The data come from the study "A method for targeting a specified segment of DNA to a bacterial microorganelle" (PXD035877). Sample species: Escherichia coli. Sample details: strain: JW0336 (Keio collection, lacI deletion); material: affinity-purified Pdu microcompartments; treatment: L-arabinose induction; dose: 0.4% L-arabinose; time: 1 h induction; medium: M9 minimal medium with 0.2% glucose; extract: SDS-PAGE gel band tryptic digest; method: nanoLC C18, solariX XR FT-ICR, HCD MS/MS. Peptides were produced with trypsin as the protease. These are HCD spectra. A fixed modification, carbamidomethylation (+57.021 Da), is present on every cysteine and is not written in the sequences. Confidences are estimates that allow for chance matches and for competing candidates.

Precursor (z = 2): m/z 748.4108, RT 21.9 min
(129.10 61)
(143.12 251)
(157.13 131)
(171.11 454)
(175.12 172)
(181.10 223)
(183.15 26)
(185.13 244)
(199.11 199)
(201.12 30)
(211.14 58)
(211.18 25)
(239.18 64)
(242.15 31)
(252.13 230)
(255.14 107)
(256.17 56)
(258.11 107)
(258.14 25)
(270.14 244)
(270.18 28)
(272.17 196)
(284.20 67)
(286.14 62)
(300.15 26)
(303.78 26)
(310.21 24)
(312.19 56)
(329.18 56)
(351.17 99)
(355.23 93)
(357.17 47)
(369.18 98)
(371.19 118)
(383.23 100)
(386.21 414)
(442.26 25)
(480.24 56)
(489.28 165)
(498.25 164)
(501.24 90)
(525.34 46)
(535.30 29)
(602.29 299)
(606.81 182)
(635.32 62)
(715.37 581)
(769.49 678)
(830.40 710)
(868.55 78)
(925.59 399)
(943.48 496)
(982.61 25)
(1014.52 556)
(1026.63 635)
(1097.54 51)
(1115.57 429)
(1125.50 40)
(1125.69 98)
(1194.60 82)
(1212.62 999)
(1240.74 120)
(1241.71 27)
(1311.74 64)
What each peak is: y1 +R 175.12; y2 +P 272.17; y3 +N 386.21; y4 +D 501.24; y5 +T 602.29; y6 +I 715.37; y7 +D 830.40; y8 +L 943.48; y9 +A 1014.52; y10 +T 1115.57; y11 +P 1212.62; y11++ 606.81; b2 +GL 171.11; b3 +L 284.20; y2-NH3 255.14; y3-NH3 369.18; y11-H2O 1194.60; a2 143.12; internal-AL-CO 157.13; internal-PT-H2O 181.10; internal-LP-CO 183.15; internal-AL 185.13; internal-PT 199.11; internal-LP 211.14; internal-PTA-H2O 252.13; internal-PTA 270.14; internal-ALD 300.15; internal-LPT 312.19; internal-LPTA 383.23; internal-PTALD 498.25
Best match: GLLPTALDITDNPR
Confidence in the match: 99%
Chemical formula: C65H110N18O22 | Error: +1.9 ppm | Share of listed intensity explained: 69% | Bonds covered: 12 of 13 | Order not shown by the fragments: G1-L2